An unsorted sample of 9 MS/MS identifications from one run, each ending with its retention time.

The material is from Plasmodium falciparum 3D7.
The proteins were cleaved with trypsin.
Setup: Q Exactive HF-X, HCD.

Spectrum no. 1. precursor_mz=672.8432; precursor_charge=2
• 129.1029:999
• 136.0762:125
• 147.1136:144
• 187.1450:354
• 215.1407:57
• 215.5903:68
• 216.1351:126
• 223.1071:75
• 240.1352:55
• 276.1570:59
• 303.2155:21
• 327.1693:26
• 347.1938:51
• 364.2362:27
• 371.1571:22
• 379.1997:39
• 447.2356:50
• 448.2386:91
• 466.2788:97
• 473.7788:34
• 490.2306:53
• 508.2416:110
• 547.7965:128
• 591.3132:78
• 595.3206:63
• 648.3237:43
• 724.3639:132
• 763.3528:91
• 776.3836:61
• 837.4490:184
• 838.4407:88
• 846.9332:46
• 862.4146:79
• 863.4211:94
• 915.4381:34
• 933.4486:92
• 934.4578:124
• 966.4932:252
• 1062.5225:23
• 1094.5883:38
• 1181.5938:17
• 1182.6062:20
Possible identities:
1. YSKEIEEYRK | very strong
Fragment annotation: 129.1029 y1-H2O; 136.0762 immonium Y; 147.1136 y1; 223.1071 a2; 303.2155 y2; 379.1997 b3; 466.2788 y3; 490.2306 b4-H2O; 508.2416 b4; 547.7965 y8^2; 591.3132 y9^2; 595.3206 y4; 724.3639 y5; 837.4490 y6; 966.4932 y7; 1094.5883 y8
RT: 21.5 min

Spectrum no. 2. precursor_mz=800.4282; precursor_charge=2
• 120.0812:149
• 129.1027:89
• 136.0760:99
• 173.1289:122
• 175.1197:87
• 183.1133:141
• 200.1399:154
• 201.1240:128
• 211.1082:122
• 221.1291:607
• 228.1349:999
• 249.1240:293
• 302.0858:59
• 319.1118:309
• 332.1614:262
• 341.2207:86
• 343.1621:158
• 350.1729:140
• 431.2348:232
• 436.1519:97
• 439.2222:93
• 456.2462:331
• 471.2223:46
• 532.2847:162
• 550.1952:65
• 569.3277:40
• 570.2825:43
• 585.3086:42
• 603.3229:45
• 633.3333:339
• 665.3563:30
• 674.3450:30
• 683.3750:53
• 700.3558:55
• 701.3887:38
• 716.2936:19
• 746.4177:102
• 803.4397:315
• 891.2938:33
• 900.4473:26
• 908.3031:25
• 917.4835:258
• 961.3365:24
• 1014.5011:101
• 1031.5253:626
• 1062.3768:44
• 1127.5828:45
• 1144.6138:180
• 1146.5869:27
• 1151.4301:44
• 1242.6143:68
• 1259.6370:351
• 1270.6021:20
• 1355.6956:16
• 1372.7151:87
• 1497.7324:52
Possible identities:
1. LNIDINNGLTTGQAR | very strong
Fragment annotation: 175.1197 y1; 200.1399 a2; 211.1082 b2-NH3; 228.1349 b2; 341.2207 b3; 343.1621 internal NID; 431.2348 y4; 439.2222 b4-NH3; 456.2462 b4; 532.2847 y5; 569.3277 b5; 633.3333 y6; 683.3750 b6; 746.4177 y7; 803.4397 y8; 900.4473 y9-NH3; 917.4835 y9; 1014.5011 y10-NH3; 1031.5253 y10; 1127.5828 y11-NH3; 1144.6138 y11; 1242.6143 y12-NH3; 1259.6370 y12; 1355.6956 y13-NH3; 1372.7151 y13
RT: 58.3 min

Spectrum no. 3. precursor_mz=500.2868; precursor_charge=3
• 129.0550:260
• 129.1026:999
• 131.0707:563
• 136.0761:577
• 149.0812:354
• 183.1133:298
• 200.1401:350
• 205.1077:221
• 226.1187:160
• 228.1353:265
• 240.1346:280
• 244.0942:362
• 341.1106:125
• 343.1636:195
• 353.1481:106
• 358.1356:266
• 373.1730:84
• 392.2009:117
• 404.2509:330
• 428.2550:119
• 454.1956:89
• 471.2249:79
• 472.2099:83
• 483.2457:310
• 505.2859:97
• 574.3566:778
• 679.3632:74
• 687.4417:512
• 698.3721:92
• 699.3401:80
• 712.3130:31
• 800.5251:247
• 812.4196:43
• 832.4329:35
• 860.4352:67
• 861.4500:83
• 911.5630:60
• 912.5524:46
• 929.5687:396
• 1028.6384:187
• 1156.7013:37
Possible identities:
1. LNDQVEILGIKEK | very strong
Fragment annotation: 129.1026 y1-H2O; 200.1401 a2; 228.1353 b2; 343.1636 b3; 358.1356 internal NDQ; 404.2509 y3; 428.2550 internal GIKE; 454.1956 b4-NH3; 471.2249 b4; 574.3566 y5; 687.4417 y6; 699.3401 b6; 800.5251 y7; 812.4196 b7; 911.5630 y8-H2O; 912.5524 y8-NH3; 929.5687 y8; 1028.6384 y9; 1156.7013 y10
RT: 50.3 min

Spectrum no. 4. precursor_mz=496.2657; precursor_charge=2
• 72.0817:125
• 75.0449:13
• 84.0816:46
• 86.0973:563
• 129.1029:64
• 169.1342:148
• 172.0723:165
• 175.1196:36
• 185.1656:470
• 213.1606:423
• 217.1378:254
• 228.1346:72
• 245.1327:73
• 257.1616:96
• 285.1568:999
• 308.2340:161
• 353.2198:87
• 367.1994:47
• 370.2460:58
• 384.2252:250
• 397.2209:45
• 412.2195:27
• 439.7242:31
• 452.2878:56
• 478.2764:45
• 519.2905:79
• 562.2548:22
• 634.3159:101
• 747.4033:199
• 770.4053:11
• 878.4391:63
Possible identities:
1. IMLDSKER | very strong
Fragment annotation: 84.0816 immonium K-NH3; 86.0973 immonium L/I; 175.1196 y1; 217.1378 a2; 245.1327 b2; 439.7242 y7^2; 519.2905 y4; 634.3159 y5; 747.4033 y6; 878.4391 y7
RT: 24.3 min

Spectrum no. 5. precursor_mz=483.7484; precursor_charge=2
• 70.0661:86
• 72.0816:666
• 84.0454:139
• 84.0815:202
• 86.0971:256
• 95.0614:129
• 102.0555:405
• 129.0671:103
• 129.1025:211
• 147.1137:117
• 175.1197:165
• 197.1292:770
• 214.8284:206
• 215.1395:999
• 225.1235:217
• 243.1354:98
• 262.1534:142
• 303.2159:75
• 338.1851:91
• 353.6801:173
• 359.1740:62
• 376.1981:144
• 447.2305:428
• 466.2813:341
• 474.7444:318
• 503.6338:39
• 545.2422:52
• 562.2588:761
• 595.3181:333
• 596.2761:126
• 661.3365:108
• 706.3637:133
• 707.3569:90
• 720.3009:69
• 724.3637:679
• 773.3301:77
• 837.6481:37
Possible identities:
1. EIEEYRK | very strong
Fragment annotation: 84.0454 immonium E-H2O; 84.0815 immonium K-NH3; 86.0971 immonium L/I; 102.0555 a1; 129.1025 y1-H2O; 147.1137 y1; 215.1395 a2; 225.1235 b2-H2O; 243.1354 b2; 303.2159 y2; 353.6801 y5-H2O^2; 466.2813 y3; 474.7444 p-H2O^2; 595.3181 y4; 706.3637 y5-H2O; 724.3637 y5
RT: 19.2 min

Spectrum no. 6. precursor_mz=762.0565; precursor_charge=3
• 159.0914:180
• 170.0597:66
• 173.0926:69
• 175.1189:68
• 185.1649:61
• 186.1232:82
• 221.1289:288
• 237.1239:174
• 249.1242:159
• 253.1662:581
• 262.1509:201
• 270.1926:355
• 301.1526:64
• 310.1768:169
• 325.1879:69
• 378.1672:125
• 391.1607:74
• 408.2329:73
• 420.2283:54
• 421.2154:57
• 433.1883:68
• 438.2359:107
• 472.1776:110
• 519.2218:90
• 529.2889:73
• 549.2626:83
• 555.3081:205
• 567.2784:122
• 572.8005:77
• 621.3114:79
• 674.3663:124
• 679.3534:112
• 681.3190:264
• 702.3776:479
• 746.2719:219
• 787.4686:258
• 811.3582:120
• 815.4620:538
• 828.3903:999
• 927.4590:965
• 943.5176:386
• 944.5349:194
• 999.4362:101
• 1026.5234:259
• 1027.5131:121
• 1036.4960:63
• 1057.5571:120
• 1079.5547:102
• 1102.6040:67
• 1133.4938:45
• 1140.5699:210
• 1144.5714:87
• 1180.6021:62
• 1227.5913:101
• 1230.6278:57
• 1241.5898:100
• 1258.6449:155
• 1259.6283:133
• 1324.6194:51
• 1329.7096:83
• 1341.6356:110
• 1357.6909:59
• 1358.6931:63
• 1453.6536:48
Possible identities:
1. LRPGMFIQNSNVVFNEQYK | very strong
Fragment annotation: 175.1189 b3-H2O^2; 253.1662 b2-NH3; 270.1926 b2; 301.1526 internal SNV; 310.1768 y2; 391.1607 internal FNE; 408.2329 b7^2; 421.2154 y3-NH3; 433.1883 internal PGMF; 438.2359 y3; 519.2218 internal FNEQ; 529.2889 b9^2; 549.2626 y4-H2O; 555.3081 b5; 567.2784 y4; 572.8005 b10^2; 621.3114 b11-NH3^2; 679.3534 b12^2; 681.3190 y5; 702.3776 b6; 787.4686 a7; 811.3582 y6-NH3; 815.4620 b7; 828.3903 y6; 927.4590 y7; 943.5176 b8; 1026.5234 y8; 1057.5571 b9; 1140.5699 y9; 1227.5913 y10; 1258.6449 b11; 1324.6194 y11-NH3; 1329.7096 a12; 1341.6356 y11; 1357.6909 b12; 1358.6931 b12 iso1
RT: 62.5 min

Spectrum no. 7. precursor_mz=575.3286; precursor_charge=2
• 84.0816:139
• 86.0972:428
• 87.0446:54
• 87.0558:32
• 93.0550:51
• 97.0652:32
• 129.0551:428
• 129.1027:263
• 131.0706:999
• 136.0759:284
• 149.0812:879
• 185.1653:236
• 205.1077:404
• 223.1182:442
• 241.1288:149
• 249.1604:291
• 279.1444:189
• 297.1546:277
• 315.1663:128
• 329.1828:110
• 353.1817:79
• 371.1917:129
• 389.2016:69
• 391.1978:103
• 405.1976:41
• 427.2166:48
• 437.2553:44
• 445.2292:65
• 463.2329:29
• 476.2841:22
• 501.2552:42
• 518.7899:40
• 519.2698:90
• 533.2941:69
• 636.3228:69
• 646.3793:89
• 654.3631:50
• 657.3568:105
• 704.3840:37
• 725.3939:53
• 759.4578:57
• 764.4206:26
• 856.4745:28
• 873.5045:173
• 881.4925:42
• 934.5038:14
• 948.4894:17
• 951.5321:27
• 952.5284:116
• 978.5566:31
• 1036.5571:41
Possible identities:
1. LYNILKEEK | very strong
Fragment annotation: 84.0816 immonium K-NH3; 86.0972 immonium L/I; 87.0558 immonium N; 129.1027 y1-H2O; 136.0759 immonium Y; 249.1604 a2; 391.1978 b3; 405.1976 y3; 437.2553 y7^2; 518.7899 y8^2; 533.2941 y4; 646.3793 y5; 759.4578 y6; 856.4745 y7-NH3; 873.5045 y7; 1036.5571 y8
RT: 36.3 min

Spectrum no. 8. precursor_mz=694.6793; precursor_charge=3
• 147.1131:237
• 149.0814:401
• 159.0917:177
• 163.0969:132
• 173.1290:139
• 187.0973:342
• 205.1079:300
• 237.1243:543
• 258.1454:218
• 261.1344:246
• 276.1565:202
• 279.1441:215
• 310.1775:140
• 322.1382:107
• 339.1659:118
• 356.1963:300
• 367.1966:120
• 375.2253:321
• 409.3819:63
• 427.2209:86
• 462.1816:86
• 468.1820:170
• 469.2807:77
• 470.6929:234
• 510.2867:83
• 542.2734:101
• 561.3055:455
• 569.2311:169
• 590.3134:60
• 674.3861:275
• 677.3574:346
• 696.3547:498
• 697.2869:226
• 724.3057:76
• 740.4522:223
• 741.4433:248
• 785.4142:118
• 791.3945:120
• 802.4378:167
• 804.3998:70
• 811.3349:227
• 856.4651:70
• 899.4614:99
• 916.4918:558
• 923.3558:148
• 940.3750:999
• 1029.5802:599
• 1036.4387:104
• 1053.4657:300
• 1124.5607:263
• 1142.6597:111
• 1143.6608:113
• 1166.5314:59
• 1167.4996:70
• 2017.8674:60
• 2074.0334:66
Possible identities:
1. DTHNTQNEILNQLWVEK | very strong
Fragment annotation: 147.1131 y1; 159.0917 immonium W; 258.1454 y2-H2O; 276.1565 y2; 356.1963 internal LNQ; 375.2253 y3; 462.1816 b8-NH3^2; 468.1820 b4; 469.2807 internal ILNQ; 470.6929 b8^2; 542.2734 internal NQLW; 561.3055 y4; 569.2311 b5; 674.3861 y5; 697.2869 b6; 785.4142 y6-NH3; 802.4378 y6; 811.3349 b7; 899.4614 y7-NH3; 916.4918 y7; 923.3558 b8-NH3; 940.3750 b8; 1029.5802 y8; 1036.4387 b9-NH3; 1053.4657 b9; 1142.6597 y9; 1143.6608 y9 iso1; 1166.5314 b10
RT: 69.5 min

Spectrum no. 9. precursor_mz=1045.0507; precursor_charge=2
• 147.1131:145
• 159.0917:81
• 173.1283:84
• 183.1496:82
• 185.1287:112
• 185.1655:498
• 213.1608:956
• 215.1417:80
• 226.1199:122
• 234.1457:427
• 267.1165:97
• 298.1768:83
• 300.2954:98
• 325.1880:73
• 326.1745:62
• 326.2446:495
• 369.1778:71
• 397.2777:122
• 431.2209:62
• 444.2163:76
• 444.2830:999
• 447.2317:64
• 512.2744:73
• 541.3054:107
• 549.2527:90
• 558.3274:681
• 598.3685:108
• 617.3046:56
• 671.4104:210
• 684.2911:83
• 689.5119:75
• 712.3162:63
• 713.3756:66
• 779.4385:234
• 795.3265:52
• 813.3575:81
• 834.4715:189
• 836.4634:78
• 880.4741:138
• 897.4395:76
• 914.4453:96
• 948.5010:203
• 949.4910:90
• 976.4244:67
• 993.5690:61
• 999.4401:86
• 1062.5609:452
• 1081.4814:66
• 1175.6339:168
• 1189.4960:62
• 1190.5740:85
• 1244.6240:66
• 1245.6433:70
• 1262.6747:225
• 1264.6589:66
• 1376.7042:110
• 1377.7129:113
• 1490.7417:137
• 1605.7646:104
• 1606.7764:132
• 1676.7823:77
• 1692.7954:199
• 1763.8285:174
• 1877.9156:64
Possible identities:
1. VILASDNNSINNYINPLSK | very strong
Fragment annotation: 147.1131 y1; 185.1287 internal LA; 185.1655 a2; 213.1608 b2; 234.1457 y2; 298.1768 internal PLS; 325.1880 internal INP; 326.2446 b3; 397.2777 b4; 444.2830 y4; 541.3054 y5-NH3; 558.3274 y5; 671.4104 y6; 713.3756 b7; 834.4715 y7; 897.4395 b9-NH3; 914.4453 b9; 948.5010 y8; 1062.5609 y9; 1175.6339 y10; 1245.6433 y11-NH3; 1262.6747 y11; 1376.7042 y12; 1377.7129 y12 iso1; 1490.7417 y13; 1605.7646 y14; 1606.7764 y14 iso1; 1692.7954 y15; 1763.8285 y16
RT: 73.2 min